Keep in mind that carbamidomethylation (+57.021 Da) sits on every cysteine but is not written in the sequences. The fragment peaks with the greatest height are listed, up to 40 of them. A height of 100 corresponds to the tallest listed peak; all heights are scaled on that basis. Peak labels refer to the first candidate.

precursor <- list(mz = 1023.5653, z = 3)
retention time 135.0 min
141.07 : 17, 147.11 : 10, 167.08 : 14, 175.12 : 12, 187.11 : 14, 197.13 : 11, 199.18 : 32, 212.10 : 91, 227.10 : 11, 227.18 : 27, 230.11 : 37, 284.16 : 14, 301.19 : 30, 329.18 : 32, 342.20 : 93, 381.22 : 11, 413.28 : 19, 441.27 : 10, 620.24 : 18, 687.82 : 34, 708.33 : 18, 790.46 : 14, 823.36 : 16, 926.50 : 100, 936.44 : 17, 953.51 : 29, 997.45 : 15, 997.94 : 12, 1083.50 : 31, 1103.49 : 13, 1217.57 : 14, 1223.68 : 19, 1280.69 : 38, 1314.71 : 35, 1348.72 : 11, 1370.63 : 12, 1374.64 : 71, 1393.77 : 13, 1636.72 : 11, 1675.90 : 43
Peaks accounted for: 175.12 -> y1, 926.50 -> y9, 1223.68 -> y12, 1280.69 -> y13, 1314.71 -> y25 2+, 227.18 -> b2, 342.20 -> b3, 441.27 -> b4, 1393.77 -> b12, 1675.90 -> b15, 199.18 -> a2, 413.28 -> a4
Proposed sequence: ILDVPVLLTEHYPQGLGPTVPELGAQGVR, probability 0.90
Mods: none | Intensity explained: 41% | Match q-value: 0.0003 | Neutral mass: 3067.674 Da | Order not fixed by the main ion series: P5-Y12, P13-G15, P18-V20, P21-V28

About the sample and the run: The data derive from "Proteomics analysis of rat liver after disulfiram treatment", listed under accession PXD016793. Origin (species): Rattus norvegicus. Digest: trypsin. The fragmentation method was HCD, and the measurements were made on Q Exactive.